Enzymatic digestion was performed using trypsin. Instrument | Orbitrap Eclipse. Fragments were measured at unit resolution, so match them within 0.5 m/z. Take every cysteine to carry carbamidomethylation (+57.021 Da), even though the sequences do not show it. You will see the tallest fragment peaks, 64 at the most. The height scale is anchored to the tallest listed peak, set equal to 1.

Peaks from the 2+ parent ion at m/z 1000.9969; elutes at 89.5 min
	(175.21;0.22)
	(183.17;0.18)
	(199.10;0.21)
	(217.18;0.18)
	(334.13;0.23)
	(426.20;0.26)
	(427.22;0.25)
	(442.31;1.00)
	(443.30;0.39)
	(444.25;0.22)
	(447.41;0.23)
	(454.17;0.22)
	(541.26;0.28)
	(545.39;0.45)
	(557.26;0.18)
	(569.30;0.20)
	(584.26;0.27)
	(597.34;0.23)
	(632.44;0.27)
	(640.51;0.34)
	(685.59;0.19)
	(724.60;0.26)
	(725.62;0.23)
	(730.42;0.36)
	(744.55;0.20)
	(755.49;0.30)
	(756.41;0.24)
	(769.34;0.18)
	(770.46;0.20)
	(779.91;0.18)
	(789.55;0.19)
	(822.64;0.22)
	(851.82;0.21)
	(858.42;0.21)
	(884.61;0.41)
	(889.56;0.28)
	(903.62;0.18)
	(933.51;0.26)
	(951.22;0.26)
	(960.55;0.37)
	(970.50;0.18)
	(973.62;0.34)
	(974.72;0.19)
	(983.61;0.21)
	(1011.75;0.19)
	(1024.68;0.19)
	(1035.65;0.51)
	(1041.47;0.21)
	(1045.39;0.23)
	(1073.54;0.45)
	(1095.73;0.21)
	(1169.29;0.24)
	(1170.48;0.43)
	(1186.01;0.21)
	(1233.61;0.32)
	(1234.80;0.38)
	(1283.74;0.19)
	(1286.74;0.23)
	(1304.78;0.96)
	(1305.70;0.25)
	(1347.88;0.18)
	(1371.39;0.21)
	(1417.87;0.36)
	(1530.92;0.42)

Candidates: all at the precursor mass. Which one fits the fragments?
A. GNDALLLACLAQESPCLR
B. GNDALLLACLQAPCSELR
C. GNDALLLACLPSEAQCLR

Answer: A (GNDALLLACLAQESPCLR). In terms of matched b and y ions, the counts are 14 for A, 12 for B and 11 for C.

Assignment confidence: 0.99
Interpreted peaks: 175.21: y1, 545.39: y4, 632.44: y5, 889.56: y7, 960.55: y8, 1073.54: y9, 1233.61: y10, 1304.78: y11, 1417.87: y12, 1530.92: y13, 822.64: y14²⁺, 584.26: b6, 1041.47: b10, 1286.74: y11-H2O, 454.17: b5-NH3, 1024.68: b10-NH3, 1095.73: b11-NH3, 1305.70: y11 M+1